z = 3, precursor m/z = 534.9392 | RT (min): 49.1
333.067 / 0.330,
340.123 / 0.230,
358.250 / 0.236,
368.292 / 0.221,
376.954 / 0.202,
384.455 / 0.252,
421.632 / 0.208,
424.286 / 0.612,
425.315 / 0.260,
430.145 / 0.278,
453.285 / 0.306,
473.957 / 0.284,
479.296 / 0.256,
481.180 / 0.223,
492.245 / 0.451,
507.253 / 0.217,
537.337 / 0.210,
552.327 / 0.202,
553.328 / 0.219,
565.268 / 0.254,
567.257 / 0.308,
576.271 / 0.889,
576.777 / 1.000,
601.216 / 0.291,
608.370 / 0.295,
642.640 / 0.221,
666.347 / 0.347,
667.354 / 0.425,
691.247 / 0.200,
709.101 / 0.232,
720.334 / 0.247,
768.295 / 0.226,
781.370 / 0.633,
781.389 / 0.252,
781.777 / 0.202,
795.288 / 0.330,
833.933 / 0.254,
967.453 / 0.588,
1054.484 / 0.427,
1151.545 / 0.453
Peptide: APLGIPSWN[Deamidated]DHGPLK
Certainty: 0.90
Close rivals: nothing close
Formula: C74H111N19O21; Observed mass: 1601.796 Da; Order not fixed by the main ion series: A1-I5, D10-K15
Assigned peaks: 567.26 (y10-H2O++); 576.27 (y10++); 576.78 (y10++ iso1); 601.22 (PSWN[Deamidated]D internal); 666.35 (y6+); 720.33 (b14-NH3++); 781.39 (y7+); 967.45 (y8+); 1054.48 (y9+); 1151.55 (y10+)

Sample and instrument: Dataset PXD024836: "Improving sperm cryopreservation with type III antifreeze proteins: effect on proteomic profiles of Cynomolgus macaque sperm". Experimental condition: organism: Macaca fascicularis; material: sperm. The enzyme used for digestion was trypsin. Instrument for these spectra: timsTOF Pro.